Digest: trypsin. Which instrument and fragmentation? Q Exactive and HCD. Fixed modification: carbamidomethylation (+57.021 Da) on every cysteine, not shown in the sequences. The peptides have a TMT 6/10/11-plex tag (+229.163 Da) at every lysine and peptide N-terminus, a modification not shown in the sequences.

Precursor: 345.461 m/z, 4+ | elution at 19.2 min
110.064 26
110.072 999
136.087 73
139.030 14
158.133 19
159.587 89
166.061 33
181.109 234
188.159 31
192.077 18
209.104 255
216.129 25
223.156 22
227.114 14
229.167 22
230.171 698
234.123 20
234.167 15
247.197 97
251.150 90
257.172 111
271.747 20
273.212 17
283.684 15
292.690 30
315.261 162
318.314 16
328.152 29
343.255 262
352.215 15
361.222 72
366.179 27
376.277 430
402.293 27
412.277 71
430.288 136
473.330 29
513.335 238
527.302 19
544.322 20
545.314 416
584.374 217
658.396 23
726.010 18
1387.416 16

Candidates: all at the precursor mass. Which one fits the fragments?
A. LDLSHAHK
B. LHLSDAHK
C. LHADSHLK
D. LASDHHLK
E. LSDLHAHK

Answer: E (LSDLHAHK). In terms of matched b and y ions, the counts are 8 for A, 6 for B, 2 for C, 2 for D and 10 for E.

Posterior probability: 99%
Assigned peaks: 110.07 = Imm-H | 230.17 = cleaved tag | 376.28 = y1 | 545.31 = b3 | 343.26 = b1 | 209.10 = int HA | 513.34 = y2 | 181.11 = int HA-CO | 584.37 = y3 | 315.26 = a1 | 430.29 = b2 | 257.17 = y2 2+ | 251.15 = int LH | 361.22 = y4 2+ | 412.28 = b2-H2O | 292.69 = y3 2+ | 402.29 = a2 | 366.18 = int DLH | 658.40 = b4 | 223.16 = int LH-CO | 527.30 = b3-H2O